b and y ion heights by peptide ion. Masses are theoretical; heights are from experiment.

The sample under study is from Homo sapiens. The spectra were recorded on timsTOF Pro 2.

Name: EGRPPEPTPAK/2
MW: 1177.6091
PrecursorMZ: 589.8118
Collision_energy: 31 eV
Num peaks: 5
343.172 600 b3
666.321 474 b6
836.451 329 y8
864.421 999 b8
1032.511 398 b10

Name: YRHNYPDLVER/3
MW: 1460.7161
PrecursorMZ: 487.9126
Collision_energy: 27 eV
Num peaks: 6
403.230 653 y3
457.231 999 b3
473.712 889 b7^2
571.274 648 b4
728.394 549 y6
734.337 434 b5

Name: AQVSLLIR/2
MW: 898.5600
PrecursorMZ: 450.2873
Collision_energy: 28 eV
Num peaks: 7
288.203 93 y2
299.171 49 b3
401.287 285 y3
514.371 103 y4
601.403 623 y5
700.472 999 y6
828.530 131 y7

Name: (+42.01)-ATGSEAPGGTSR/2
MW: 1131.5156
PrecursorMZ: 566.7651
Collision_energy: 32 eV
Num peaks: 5
272.124 453 b3
420.220 145 y4
774.374 506 y8
861.406 999 y9
871.379 321 b10

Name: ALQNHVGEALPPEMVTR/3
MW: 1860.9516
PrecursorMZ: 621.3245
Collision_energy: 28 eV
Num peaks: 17
276.167 307 y2
366.689 414 y6^2
415.215 866 y7^2
425.214 446 b8^2
460.733 498 b9^2
471.758 423 y8^2
507.276 466 y9^2
635.318 281 y5
720.379 536 b7
732.371 458 y6
829.424 397 y7
839.422 408 y15^2
849.421 200 b8
920.458 999 b9
942.508 127 y8
1033.542 553 b10
1298.677 194 y12

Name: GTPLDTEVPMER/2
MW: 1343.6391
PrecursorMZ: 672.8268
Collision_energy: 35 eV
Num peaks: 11
304.162 554 y2
435.202 761 y3
532.255 737 y4
585.288 573 b6
631.323 896 y5
714.330 591 b7
760.366 999 y6
861.413 816 y7
976.440 707 y8
1089.525 207 y9
1186.577 487 y10

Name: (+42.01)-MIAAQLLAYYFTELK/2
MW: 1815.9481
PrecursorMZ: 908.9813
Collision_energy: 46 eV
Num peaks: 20
260.197 529 y2
287.142 999 b2
358.180 786 b3
389.239 481 y3
429.217 600 b4
490.287 347 y4
557.275 362 b5
637.356 634 y5
670.359 891 b6
783.443 462 b7
800.419 425 y6
854.480 462 b8
963.482 310 y7
1017.544 306 b9
1034.519 533 y8
1147.603 183 y9
1260.688 645 y10
1388.746 302 y11
1459.783 265 y12
1530.820 190 y13

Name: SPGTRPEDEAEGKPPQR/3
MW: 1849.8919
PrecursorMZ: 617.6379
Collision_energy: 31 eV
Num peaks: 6
497.283 780 y4
585.257 999 b11^2
677.815 809 b13^2
682.399 828 y6
811.442 913 y7
840.385 752 b8

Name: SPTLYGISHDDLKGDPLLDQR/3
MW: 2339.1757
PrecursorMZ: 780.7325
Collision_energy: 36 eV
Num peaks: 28
303.178 966 y2
399.224 409 b4
521.288 922 y9^2
531.289 441 y4
562.287 734 b5
577.830 751 y10^2
619.309 486 b6
714.362 430 b13^2
732.393 331 b7
741.425 701 y6
742.873 536 b14^2
761.386 811 y13^2
800.386 370 b15^2
804.902 662 y14^2
856.452 386 y7
861.444 844 y15^2
889.955 646 y16^2
913.474 403 y8
956.484 640 b9
971.487 778 y17^2
1019.510 789 b19^2
1028.029 662 y18^2
1041.569 326 y9
1071.510 613 b10
1078.553 999 y19^2
1154.653 668 y10
1186.537 458 b11
1299.622 486 b12

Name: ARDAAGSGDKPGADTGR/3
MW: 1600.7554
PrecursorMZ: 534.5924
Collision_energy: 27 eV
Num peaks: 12
337.167 999 y7^2
401.214 956 y8^2
465.225 168 b10^2
485.247 258 b5
513.752 679 b11^2
559.265 835 y12^2
576.274 425 y6
629.300 460 b7
673.326 355 y7
685.818 332 b15^2
686.322 414 b8
801.349 347 b9